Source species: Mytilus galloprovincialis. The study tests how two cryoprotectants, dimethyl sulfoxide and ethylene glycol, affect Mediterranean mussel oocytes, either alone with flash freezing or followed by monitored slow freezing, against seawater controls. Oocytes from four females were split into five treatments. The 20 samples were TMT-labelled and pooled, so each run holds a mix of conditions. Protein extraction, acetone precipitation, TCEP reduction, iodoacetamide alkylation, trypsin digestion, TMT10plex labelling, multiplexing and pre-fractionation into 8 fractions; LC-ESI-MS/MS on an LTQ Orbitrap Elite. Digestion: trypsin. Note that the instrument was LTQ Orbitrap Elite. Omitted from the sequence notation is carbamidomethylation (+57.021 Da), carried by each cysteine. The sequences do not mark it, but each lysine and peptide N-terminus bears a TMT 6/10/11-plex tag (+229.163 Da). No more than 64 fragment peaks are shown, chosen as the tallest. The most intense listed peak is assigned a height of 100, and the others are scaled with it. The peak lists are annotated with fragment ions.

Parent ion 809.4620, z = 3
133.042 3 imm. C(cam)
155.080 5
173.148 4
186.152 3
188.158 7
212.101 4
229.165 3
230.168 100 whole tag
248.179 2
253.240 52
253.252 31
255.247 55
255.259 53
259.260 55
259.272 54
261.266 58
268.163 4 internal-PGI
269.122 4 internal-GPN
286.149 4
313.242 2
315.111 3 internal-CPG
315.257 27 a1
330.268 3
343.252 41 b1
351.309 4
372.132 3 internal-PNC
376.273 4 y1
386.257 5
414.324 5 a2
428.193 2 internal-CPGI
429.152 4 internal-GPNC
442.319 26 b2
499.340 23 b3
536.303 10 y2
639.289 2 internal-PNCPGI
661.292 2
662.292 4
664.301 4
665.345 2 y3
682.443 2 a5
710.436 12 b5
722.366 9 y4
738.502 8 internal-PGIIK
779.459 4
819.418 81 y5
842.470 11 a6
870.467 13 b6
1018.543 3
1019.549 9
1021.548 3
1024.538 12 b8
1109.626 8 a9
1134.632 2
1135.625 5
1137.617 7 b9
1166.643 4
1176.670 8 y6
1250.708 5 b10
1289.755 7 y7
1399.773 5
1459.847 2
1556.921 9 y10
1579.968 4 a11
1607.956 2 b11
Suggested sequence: LVGPNCPGIIKPGECK - secure
PTMs: only the fixed ones; Molecular formula: C99[13C]12H187N24[15N]3O28S2; Calculated monoisotopic mass: 2425.3794 Da; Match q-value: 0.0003; Measured neutral mass: 2425.364 Da; Stretches of unproven order: P4-N5, P7-G8